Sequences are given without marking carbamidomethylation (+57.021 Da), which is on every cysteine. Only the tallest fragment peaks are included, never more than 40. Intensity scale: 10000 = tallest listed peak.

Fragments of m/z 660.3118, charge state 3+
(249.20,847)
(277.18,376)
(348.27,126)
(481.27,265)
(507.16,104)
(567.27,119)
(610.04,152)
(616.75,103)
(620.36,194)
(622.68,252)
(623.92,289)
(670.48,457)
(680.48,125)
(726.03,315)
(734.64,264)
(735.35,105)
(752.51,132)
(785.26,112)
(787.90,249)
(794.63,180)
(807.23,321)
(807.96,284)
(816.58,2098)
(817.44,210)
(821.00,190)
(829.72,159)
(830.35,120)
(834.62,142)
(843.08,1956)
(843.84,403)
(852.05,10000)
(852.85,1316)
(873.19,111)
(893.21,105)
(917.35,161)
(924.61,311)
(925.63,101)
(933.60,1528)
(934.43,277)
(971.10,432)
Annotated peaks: 670.48 y12++, 734.64 y13++, 816.58 y14++, 852.05 y15++, 933.60 y16++, 277.18 b2, 481.27 b8++, 623.92 b11++, 807.23 y14-H2O++, 249.20 a2
Best match: LYAYEPADTALLLDNMK, carrying a calcium ion in place of two protons (+37.947 Da) at an undetermined site (very likely)
Protein's organism: Homo sapiens; Neutral mass: 1977.914 Da

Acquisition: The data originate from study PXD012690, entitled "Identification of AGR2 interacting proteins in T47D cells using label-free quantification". The sample was prepared from Homo sapiens. Recorded for this sample: strain: T47D; material: cell lysate pull-down eluate; medium: DMEM high glucose with 10% fetal bovine serum. Cleaved with trypsin. Acquisition details: instrument LTQ Orbitrap Velos, fragmentation CID. The fragment scans are low resolution (about ±0.5 m/z).